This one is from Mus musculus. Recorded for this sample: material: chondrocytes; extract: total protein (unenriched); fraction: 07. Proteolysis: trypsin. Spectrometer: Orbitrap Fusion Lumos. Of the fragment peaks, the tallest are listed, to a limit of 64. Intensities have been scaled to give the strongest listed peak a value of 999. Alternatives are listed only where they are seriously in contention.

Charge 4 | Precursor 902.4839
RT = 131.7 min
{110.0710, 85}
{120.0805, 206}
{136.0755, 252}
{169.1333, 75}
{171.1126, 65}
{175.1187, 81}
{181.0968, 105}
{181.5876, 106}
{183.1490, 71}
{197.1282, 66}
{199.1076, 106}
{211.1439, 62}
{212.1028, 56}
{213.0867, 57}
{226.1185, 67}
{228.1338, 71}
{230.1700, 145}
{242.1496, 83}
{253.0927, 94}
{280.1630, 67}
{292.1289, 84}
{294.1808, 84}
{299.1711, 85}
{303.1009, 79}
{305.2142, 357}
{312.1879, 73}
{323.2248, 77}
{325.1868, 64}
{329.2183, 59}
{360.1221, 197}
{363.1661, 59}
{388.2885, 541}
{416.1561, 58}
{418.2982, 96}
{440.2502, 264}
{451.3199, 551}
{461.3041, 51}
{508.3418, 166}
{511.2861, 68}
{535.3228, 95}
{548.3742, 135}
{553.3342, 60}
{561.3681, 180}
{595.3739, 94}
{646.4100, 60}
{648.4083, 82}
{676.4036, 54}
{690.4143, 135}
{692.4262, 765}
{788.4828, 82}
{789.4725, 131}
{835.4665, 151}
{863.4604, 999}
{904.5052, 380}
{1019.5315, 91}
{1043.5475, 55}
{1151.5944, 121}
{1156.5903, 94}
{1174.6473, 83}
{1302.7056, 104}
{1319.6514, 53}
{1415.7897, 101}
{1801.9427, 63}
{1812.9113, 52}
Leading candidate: [Acetyl]-MEGAK[TMTpro]PTLQLVYQAVQALYHDPDPSGK[TMTpro]
Confidence: almost certain
Mods: acetylation on the N-terminus, a TMTpro tag on K5 and a TMTpro tag on K27; Molecular formula: C150[13C]14H258N36[15N]4O48S; Monoisotopic mass: 3605.9049 Da; Mass error: +0.4 ppm; Explained intensity: 68%; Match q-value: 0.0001; Protein match: Transportin-3 (Tnpo3, Q6P2B1); Position in protein: 1-27; Observed mass: 3605.906 Da; Order not shown by the fragments: M1-E2, A4-K5, P6-L8, V11-Q13, A14-L18, P22-D23
Peaks accounted for: 451.3199 -> y1 | 508.3418 -> y2 | 595.3739 -> y3 | 692.4262 -> y4 | 904.5052 -> y6 | 1019.5315 -> y7 | 1156.5903 -> y8 | 1319.6514 -> y9 | 1801.9427 -> y14 | 303.1009 -> b2 | 360.1221 -> b3 | 863.4604 -> b5 | 1174.6473 -> b8 | 1302.7056 -> b9 | 1415.7897 -> b10 | 1043.5475 -> b7-H2O | 835.4665 -> a5 | 171.1126 -> int. AV | 181.0968 -> int. PT-H2O | 199.1076 -> int. PT | 213.0867 -> int. DP | 228.1338 -> int. VQ | 242.1496 -> int. LQ | 253.0927 -> int. HD | 292.1289 -> int. YQ | 299.1711 -> int. QAV | 363.1661 -> int. YQA | 416.1561 -> int. YHD | 440.2502 -> int. PTLQ | 553.3342 -> int. PTLQL | 561.3681 -> int. GAK[TMTpro] | 690.4143 -> int. EGAK[TMTpro] | 110.0710 -> imm(H) | 136.0755 -> imm(Y) | 305.2142 -> whole tag